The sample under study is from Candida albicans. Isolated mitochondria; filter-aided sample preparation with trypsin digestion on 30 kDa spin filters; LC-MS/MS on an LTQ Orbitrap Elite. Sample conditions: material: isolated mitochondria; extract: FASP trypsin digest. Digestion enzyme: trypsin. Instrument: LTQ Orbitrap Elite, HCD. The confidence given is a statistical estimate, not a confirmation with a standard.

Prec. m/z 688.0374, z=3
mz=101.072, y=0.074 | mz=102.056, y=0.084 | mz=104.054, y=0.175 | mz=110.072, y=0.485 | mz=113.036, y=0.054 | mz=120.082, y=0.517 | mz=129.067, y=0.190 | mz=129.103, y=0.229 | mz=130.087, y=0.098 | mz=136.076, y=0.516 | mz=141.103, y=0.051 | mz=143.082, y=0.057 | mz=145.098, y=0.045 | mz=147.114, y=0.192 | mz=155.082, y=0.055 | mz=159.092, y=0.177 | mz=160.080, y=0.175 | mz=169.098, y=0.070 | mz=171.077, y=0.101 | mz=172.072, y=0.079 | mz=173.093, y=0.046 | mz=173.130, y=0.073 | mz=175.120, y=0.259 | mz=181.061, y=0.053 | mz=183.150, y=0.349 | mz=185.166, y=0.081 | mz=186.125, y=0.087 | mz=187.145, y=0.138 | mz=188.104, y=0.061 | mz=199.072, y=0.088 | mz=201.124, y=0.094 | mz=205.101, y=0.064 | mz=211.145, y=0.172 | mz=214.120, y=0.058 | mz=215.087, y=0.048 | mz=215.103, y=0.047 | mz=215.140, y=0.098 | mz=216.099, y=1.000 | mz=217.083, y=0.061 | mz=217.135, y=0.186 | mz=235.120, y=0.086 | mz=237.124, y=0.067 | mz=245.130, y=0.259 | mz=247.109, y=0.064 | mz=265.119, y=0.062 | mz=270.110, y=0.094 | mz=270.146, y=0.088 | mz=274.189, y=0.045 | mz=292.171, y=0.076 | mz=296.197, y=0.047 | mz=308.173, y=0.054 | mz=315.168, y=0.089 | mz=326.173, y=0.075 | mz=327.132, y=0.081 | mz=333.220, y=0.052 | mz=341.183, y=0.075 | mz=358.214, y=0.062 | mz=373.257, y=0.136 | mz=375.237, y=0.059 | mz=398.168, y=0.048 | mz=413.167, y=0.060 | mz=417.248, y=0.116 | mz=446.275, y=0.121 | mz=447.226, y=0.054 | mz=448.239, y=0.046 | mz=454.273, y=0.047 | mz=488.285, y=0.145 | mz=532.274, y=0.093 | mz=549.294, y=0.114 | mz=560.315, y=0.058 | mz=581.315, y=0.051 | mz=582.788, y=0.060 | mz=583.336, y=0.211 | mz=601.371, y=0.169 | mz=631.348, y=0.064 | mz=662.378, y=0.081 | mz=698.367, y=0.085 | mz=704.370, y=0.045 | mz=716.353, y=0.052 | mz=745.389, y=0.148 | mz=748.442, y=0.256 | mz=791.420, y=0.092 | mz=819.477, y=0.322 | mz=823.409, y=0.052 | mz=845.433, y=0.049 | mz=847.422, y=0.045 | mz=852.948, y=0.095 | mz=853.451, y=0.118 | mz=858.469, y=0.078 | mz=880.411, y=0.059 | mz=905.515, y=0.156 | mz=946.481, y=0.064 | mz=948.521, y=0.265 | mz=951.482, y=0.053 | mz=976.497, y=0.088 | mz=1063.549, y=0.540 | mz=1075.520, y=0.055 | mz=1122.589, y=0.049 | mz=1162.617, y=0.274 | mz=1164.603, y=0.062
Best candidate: FPLPIDKETYINVDGNVK - 99%
Modified residues: none | Chemical formula: C95H148N22O29 | Precursor mass error: +5.9 ppm | Backbone bonds with an ion: 9 of 17 | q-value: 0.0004 | Protein's organism: Candida albicans | Observed mass: 2061.090 Da | Residues whose order the peaks leave open: F1-P2, P4-E8, T9-Y10, G15-V17
Annotation: 147.114 y1 +K, 417.248 y4 +GNV, 532.274 y5 +D, 631.348 y6 +V, 745.389 y7 +N, 858.469 y8 +I, 1122.589 y10 +TY, 852.948 y15(2+), 245.130 b2 +FP, 358.214 b3 +L, 129.103 y1-18, 130.087 y1-17, 217.135 a2, 102.056 immonium E, 120.082 immonium F, 136.076 immonium Y, 853.451 y15(2+) isotope